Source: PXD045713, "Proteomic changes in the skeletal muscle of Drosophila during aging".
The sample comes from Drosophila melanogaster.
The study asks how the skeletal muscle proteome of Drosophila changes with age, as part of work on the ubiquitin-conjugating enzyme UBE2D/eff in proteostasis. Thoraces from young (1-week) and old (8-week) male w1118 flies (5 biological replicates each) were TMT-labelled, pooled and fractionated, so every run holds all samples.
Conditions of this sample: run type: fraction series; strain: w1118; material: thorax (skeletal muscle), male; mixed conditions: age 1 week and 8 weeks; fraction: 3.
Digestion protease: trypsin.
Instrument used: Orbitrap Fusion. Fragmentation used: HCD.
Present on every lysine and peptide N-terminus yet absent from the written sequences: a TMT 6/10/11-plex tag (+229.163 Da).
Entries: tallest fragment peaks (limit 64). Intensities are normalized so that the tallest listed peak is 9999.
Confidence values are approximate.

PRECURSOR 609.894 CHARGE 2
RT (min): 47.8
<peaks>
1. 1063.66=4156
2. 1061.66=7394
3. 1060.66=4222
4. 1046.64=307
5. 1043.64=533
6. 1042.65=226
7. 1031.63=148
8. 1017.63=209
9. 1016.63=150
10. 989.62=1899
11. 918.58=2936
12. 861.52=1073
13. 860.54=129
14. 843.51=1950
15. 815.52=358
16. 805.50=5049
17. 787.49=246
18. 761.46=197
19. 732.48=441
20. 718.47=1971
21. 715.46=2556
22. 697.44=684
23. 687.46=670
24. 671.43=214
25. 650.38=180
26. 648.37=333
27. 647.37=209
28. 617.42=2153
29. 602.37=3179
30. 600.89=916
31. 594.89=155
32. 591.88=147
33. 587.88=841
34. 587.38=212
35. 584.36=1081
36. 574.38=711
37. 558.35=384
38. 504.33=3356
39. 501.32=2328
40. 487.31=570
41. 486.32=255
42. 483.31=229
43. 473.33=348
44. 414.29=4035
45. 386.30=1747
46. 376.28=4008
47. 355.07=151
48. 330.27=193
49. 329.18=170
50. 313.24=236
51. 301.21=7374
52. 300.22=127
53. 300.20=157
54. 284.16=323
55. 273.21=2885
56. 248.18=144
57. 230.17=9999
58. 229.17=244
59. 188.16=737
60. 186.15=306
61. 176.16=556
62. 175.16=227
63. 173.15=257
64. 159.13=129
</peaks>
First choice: AISTLQK (99%)
Chemical formula: C49[13C]8H101N11[15N]2O15
Matched intensity: 69%
Protein match: Low molecular weight phosphotyrosine protein phosphatase 1 (primo-1, P82890)
Annotation: 230.17 tag ion, 273.21 a1, 301.21 b1, 376.28 y1, 386.30 a2, 414.29 b2, 473.33 a3, 483.31 b3-H2O, 486.32 y2-H2O, 487.31 y2-NH3, 501.32 b3, 504.33 y2, 574.38 a4, 584.36 b4-H2O, 600.89 p-H2O(2+), 602.37 b4, 617.42 y3, 687.46 a5, 697.44 b5-H2O, 715.46 b5, 718.47 y4, 787.49 y5-H2O, 805.50 y5, 815.52 a6, 843.51 b6, 918.58 y6